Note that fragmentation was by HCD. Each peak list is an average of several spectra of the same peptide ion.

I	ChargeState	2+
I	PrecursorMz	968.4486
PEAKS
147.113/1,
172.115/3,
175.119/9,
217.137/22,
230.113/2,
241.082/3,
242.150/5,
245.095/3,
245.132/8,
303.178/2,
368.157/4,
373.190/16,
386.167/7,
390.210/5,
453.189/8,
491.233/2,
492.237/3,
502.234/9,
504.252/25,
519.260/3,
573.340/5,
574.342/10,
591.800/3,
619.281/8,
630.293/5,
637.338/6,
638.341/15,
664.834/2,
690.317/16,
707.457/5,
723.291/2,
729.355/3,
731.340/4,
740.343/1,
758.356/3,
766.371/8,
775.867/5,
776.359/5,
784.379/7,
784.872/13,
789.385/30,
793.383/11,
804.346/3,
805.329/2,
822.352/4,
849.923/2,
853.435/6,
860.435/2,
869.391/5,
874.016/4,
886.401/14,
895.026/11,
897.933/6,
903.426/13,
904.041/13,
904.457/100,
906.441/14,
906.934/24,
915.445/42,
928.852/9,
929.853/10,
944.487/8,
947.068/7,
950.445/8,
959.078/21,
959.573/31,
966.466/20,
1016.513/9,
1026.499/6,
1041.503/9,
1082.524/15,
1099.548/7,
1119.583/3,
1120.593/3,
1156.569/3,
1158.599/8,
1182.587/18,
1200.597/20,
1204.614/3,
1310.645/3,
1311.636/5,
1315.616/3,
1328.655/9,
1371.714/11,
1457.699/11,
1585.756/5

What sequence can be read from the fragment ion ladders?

A neutral mass of 1934.883 Da follows from the precursor at m/z 968.4486 with charge 2+.

y series read C-terminus first; origin at water plus a proton (19.018):
y1 175.119: +156.101 = R
y(n) 303.178: +128.059 = a mass that would fit Q, or A + G
y(n) 390.210: +87.032 = S
y(n) 504.252: +114.042 = N
y(n) 619.281: +115.029 = D
y(n) 690.317: +71.036 = A
y(n) 789.385: +99.068 = V
y(n) 903.426: +114.041 = N
y(n) 1016.513: +113.087 = L/I
End of the y ladder to MH+: 919.38 = an open gap

b series, read from the N-terminus, beginning at a proton (1.007):
b2 245.132: +244.125 = a mass that would fit F + P, or L/I + M
b3 373.190: +128.058 = Q
b4 502.234: +129.044 = E
b5 630.293: +128.059 = Q

Joining the ladders at b 630.293 and y 1016.513: 290.09 = an open gap

So far the sequence reads [244.125]QEQ[290.09]LNVADNS[128.059]R, with masses in place of the unread parts. Read L as L or I.

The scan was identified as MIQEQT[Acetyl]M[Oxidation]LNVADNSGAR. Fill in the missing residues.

MI weighs 244.125, for the gap of 244.125.
T[Acetyl]M[Oxidation] weighs 290.094, for the gap of 290.09.
GA weighs 128.059, for the gap of 128.059.
Total: 1934.883 Da calculated, 1934.883 Da from the precursor.

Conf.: confident
Assignments:
- 789.385: y8
- 504.252: y5
- 217.137: a2
- 1182.587: b10-CH4SO
- 373.190: b3
- 690.317: y7
- 886.401: y9-NH3
- 903.426: y9
- 502.234: b4
- 1016.513: y10
- 175.119: y1
- 245.132: b2
- 619.281: y6
- 386.167: int. QEQ
- 1099.548: y11-CH4SO
- 630.293: b5
- 390.210: y4
- 368.157: int. QEQ-H2O
- 303.178: y3